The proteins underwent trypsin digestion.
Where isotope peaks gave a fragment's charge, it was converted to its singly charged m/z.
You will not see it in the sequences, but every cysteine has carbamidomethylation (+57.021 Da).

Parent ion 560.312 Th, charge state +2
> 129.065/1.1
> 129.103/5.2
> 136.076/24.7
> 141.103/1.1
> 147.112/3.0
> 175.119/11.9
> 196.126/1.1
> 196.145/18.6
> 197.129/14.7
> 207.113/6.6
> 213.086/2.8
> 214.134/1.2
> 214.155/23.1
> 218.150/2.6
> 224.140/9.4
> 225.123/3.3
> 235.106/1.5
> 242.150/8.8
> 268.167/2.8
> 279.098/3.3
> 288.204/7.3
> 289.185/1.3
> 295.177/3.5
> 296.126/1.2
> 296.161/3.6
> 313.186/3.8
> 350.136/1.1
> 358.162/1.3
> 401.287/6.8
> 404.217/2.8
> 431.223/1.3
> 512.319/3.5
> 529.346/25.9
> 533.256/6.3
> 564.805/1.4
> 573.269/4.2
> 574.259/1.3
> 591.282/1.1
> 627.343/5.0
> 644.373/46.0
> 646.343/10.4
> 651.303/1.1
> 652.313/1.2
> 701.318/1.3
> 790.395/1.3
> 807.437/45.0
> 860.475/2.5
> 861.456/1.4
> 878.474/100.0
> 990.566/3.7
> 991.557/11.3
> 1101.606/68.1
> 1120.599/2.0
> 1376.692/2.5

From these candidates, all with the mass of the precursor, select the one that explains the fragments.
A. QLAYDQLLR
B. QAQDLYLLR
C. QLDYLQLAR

The answer is A. Ion types: b and y; matched: 12 for A, 4 for B and 4 for C.

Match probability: 99%
Matched peaks:
| m/z | ion |
|---|---|
| 175.119 | y1 |
| 288.204 | y2 |
| 401.287 | y3 |
| 529.346 | y4 |
| 644.373 | y5 |
| 807.437 | y6 |
| 404.217 | y6 2+ |
| 878.474 | y7 |
| 991.557 | y8 |
| 242.150 | b2 |
| 313.186 | b3 |
| 591.282 | b5 |
| 512.319 | y4-NH3 |
| 627.343 | y5-NH3 |
| 431.223 | y7-NH3 2+ |
| 224.140 | b2-H2O |
| 225.123 | b2-NH3 |
| 295.177 | b3-H2O |
| 296.161 | b3-NH3 |
| 573.269 | b5-H2O |
| 214.155 | a2 |
| 207.113 | internal-AY-CO |
| 235.106 | internal-AY |
| 279.098 | internal-YD |
| 350.136 | internal-AYD |
| 136.076 | imm(Y) |